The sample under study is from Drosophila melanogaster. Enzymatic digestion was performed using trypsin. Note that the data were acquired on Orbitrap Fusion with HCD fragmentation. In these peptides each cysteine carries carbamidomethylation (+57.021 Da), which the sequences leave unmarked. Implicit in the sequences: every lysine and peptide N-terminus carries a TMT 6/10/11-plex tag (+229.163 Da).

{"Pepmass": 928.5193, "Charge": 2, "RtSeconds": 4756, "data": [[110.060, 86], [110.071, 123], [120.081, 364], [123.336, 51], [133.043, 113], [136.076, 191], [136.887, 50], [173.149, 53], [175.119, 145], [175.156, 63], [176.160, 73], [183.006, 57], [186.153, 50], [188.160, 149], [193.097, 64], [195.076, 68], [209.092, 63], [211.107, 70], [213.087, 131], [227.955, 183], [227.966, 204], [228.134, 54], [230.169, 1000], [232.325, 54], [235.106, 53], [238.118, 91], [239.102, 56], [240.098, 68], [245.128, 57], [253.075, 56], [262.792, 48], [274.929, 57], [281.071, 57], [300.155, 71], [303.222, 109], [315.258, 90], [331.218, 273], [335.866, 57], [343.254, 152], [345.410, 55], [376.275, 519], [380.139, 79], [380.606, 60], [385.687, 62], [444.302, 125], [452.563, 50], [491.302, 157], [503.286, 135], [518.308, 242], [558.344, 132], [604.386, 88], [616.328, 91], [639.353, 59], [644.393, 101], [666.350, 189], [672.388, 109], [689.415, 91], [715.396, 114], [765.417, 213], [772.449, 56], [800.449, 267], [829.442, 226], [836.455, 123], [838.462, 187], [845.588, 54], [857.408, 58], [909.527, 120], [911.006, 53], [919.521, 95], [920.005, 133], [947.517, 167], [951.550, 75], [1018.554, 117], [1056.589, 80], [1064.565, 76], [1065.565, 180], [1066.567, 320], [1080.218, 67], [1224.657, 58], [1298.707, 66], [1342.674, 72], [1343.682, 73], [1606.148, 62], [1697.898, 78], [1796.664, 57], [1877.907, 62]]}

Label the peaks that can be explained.
376.275 y1 +K
491.302 y2 +D
604.386 y3 +I
909.527 y6 +ASF
1056.589 y7 +F
331.218 b1 +T
444.302 b2 +L
558.344 b3 +N
672.388 b4 +N
800.449 b5 +Q
947.517 b6 +F
1018.554 b7 +A
303.222 a1
644.393 a4
772.449 a5
919.521 precursor-H2O(2+)
920.005 precursor-NH3(2+)
120.081 immonium F
230.169 tag ion

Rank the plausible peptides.
TLNNQFASFIDK (almost certain, 99%)

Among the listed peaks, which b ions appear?
b1, b2, b3, b4, b5, b6 and b7.

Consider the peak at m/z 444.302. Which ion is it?
The ion b2 accounts for m/z 444.302: the first 2 residues (TL), charge 1+.

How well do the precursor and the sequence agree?
theoretical_mz=928.5195; error=-0.3 ppm.